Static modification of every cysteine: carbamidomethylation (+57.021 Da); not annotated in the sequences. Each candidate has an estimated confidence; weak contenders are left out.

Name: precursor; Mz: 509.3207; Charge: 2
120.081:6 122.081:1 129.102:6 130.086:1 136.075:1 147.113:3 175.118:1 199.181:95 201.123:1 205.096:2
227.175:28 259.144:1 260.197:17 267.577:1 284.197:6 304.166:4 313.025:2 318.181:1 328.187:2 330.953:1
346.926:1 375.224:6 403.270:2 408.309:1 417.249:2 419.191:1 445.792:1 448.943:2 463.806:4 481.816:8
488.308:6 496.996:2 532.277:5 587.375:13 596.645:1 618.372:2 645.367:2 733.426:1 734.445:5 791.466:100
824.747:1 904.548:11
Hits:
1. LLGFVLDLK: 0.99
Modifications: none
Chemical formula: C50H84N10O12
Theoretical neutral mass: 1016.6270 Da
Error: -0.2 ppm
Intensity explained: 87%
Interpreted peaks: 791.466 y7, 199.181 a2, 227.175 b2, 260.197 y2, 587.375 y5, 904.548 y8, 375.224 y3, 488.308 y4, 284.197 b3, 120.081 imm F, 129.102 y1-18, 734.445 y6, 304.166 int GFV, 147.113 y1, 417.249 int LGFV, 205.096 int GF, 328.187 int VLD, 130.086 y1-17, 318.181 int LGF

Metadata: Origin (species): Homo sapiens. For these spectra the fragmentation method was HCD.